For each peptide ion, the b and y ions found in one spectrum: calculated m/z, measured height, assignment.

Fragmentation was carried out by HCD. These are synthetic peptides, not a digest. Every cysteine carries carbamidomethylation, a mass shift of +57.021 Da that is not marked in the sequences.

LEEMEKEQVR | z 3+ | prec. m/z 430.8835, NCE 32
175.119:40 = y1
243.134:29 = b2
274.187:14 = y2
330.195:18 = y5 2+
394.717:7 = y6 2+
402.246:42 = y3
460.237:43 = y7 2+
524.758:26 = y8 2+
531.289:100 = y4
589.280:41 = y9 2+
659.383:77 = y5
788.426:65 = y6
919.467:26 = y7

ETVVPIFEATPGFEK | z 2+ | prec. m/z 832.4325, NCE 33
147.113:2 = y1
231.098:26 = b2
276.155:4 = y2
330.166:82 = b3
423.224:4 = y3
429.234:12 = b4
480.245:3 = y4
526.287:1 = b5
569.793:1 = y10 2+
577.298:100 = y5
618.319:17 = y11 2+
639.371:1 = b6
667.853:3 = y12 2+
678.346:17 = y6
749.383:13 = y7
786.440:1 = b7
878.425:10 = y8
1025.494:26 = y9
1138.578:5 = y10
1235.631:75 = y11
1334.699:4 = y12
1433.767:1 = y13

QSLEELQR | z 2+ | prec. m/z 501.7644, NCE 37
175.119:50 = y1
216.098:9 = b2
303.178:28 = y2
329.182:3 = b3
416.262:57 = y3
545.304:89 = y4
674.347:100 = y5
787.431:73 = y6
828.410:1 = b7
874.463:36 = y7

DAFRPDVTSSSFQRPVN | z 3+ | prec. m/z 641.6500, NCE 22
133.061:67 = y1
187.071:7 = b2
307.174:7 = y5 2+
329.182:45 = y3
334.140:5 = b3
380.709:23 = y6 2+
401.198:9 = b7 2+
424.225:16 = y7 2+
451.722:48 = b8 2+
467.741:18 = y8 2+
485.283:64 = y4
490.241:6 = b4
495.238:20 = b9 2+
511.257:24 = y9 2+
538.754:9 = b10 2+
561.781:6 = y10 2+
582.270:10 = b11 2+
613.342:100 = y5
702.321:15 = b6
719.833:8 = b13 2+
760.410:81 = y6
797.884:73 = b14 2+
801.389:39 = b7
847.442:45 = y7
868.939:11 = y15 2+
895.945:80 = b16 2+
902.437:39 = b8
934.474:20 = y8
989.469:20 = b9
1021.506:19 = y9
1076.501:11 = b10
1163.533:14 = b11

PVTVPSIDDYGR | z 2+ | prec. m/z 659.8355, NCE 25
175.119:1 = y1
197.128:16 = b2
232.140:1 = y2
298.176:24 = b3
395.204:5 = y3
397.245:17 = b4
461.717:7 = y8 2+
494.297:1 = b5
510.231:3 = y4
511.251:2 = y9 2+
625.258:1 = y5
738.342:1 = y6
809.440:1 = b8
825.374:3 = y7
922.427:100 = y8
924.467:1 = b9
1021.495:8 = y9
1122.543:28 = y10
1221.611:2 = y11

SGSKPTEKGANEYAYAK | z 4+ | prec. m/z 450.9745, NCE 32
145.061:13 = b2
147.113:34 = y1
191.110:2 = y3 2+
218.150:49 = y2
226.629:2 = y4 2+
232.093:3 = b3
308.160:6 = y5 2+
360.188:6 = b4
381.213:49 = y3
396.195:3 = b12 3+
452.250:100 = y4
457.241:3 = b5
472.246:12 = b10 2+
481.237:5 = y13 3+
529.267:19 = b11 2+
571.953:7 = y16 3+
593.789:37 = b12 2+
615.314:27 = y5
675.320:3 = b13 2+
687.331:9 = b7
721.352:17 = y13 2+
744.356:5 = y6
815.426:3 = b8

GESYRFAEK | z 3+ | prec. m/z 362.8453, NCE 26
147.113:55 = y1
187.071:18 = b2
276.155:7 = y2
325.685:8 = y5 2+
347.193:2 = y3
407.216:17 = y6 2+
450.732:100 = y7 2+
494.261:7 = y4
515.254:3 = y8 2+
650.362:3 = y5
813.425:2 = y6

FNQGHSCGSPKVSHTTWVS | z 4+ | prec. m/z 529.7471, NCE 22
106.050:28 = y1
205.118:23 = y2
262.119:11 = b2
488.191:6 = b9 2+
508.565:7 = b14 3+
542.248:14 = b15 3+
575.930:77 = b16 3+
576.270:100 = y16 3+
618.957:29 = y17 3+
637.957:93 = b17 3+
656.971:34 = y18 3+
670.979:54 = b18 3+
762.344:7 = b14 2+
766.862:7 = y14 2+
812.868:6 = b15 2+
863.392:44 = b16 2+
863.902:41 = y16 2+
956.431:12 = b17 2+

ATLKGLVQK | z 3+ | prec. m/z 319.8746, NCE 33
147.113:54 = y1
173.092:21 = b2
275.171:47 = y2
336.724:20 = y6 2+
374.240:48 = y3
393.266:4 = y7 2+
471.293:11 = b5
487.324:11 = y4
544.345:100 = y5
584.377:3 = b6
672.440:70 = y6
785.524:4 = y7

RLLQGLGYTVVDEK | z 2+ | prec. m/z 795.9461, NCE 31
147.113:47 = y1
270.192:3 = b2
276.155:100 = y2
369.735:2 = b7 2+
383.277:8 = b3
391.182:74 = y3
451.266:3 = b8 2+
490.251:43 = y4
501.790:20 = b9 2+
511.335:13 = b4
551.324:4 = b10 2+
568.357:5 = b5
589.319:13 = y5
600.859:2 = b11 2+
658.372:3 = b12 2+
681.441:25 = b6
690.367:10 = y6
722.893:2 = b13 2+
738.462:20 = b7
853.430:2 = y7
901.525:22 = b8
910.452:7 = y8
1002.573:34 = b9
1080.557:3 = y10
1101.641:47 = b10
1200.710:41 = b11
1315.737:87 = b12
1321.700:2 = y12
1444.779:27 = b13

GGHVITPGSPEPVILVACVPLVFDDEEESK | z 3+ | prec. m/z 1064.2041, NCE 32
252.109:14 = b3
351.178:19 = b4
452.238:11 = b10 2+
464.262:15 = b5
565.309:32 = b6
614.820:26 = b13 2+
621.273:12 = y5
654.304:9 = y11 2+
671.362:35 = b14 2+
727.904:22 = b15 2+
736.300:19 = y6
777.438:8 = b16 2+
806.416:12 = b9
851.326:21 = y7
998.395:36 = y8
1032.511:37 = b11
1097.463:22 = y9
1228.632:16 = b13
1307.600:100 = y11
1341.716:10 = b14
1406.669:13 = y12
1566.699:15 = y13
1637.736:9 = y14

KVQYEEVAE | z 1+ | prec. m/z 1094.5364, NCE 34
148.060:3 = y1
219.098:10 = y2
228.171:15 = b2
318.166:3 = y3
356.229:82 = b3
519.293:44 = b4
648.335:64 = b5
777.378:100 = b6
876.446:88 = b7
947.483:49 = b8

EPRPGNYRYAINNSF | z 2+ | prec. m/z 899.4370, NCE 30
166.086:1 = y1
253.118:1 = y2
367.161:1 = y3
383.204:2 = b3
481.204:1 = y4
485.746:1 = b8 2+
567.278:1 = b9 2+
594.288:1 = y5
651.321:1 = b6
708.339:1 = y12 2+
716.360:1 = b12 2+
773.381:1 = b13 2+
786.389:2 = y13 2+
814.384:1 = b7
816.898:2 = b14 2+
828.389:1 = y7
834.916:100 = y14 2+
1147.553:1 = y9
1415.670:4 = y12